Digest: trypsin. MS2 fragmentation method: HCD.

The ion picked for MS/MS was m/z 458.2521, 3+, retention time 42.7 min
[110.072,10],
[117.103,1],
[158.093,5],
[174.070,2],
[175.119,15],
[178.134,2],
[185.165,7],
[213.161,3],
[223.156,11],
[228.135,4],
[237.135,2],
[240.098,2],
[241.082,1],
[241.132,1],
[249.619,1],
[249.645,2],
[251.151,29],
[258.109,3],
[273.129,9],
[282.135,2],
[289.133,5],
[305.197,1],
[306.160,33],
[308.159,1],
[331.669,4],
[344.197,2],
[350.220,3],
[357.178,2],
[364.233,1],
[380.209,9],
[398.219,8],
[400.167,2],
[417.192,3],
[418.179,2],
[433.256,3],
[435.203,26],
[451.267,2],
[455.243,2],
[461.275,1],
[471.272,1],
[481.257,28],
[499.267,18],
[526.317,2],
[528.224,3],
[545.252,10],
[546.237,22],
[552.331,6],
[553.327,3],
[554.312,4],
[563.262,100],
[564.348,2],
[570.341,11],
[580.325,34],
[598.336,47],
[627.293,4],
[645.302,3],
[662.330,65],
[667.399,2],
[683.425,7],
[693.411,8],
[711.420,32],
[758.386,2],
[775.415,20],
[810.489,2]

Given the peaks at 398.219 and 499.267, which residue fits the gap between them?
The spacing comes out at 101.048. That corresponds to threonine (T), residue mass 101.048.

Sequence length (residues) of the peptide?
The peptide has 11 residues.

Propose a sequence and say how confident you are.
HLFTVLVQEMR
Reliability: 99%
Alternative assignments: none in contention

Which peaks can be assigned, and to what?
immonium H: 110.072
y1-NH3: 158.093
y1: 175.119
internal VL-CO: 185.165
internal VL: 213.161
a2: 223.156
internal VQ: 228.135
internal QE-H2O: 240.098
b4-H2O(2+): 241.132
b2: 251.151
internal QE: 258.109
y4-H2O(2+): 273.129
y4(2+): 282.135
y2-NH3: 289.133
y2: 306.160
y5(2+): 331.669
internal VQE: 357.178
b3-H2O: 380.209
b3: 398.219
y3-H2O: 417.192
y3-NH3: 418.179
y3: 435.203
internal LFTV: 461.275
a4: 471.272
b4-H2O: 481.257
b4: 499.267
y4-H2O: 545.252
y4-NH3: 546.237
y4: 563.262
a5: 570.341
b5-H2O: 580.325
b5: 598.336
y5-NH3: 645.302
y5: 662.330
a6: 683.425
b6-H2O: 693.411
b6: 711.420
y6-NH3: 758.386
y6: 775.415
b7: 810.489

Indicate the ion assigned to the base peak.
The identity of the m/z 563.262 peak is y4: the last 4 residues (QEMR), charge 1+.

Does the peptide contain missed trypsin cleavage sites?
No, none.

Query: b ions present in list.
b2, b3, b4, b5, b6 and b7.

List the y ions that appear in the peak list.
y1, y2, y3, y4, y5 and y6.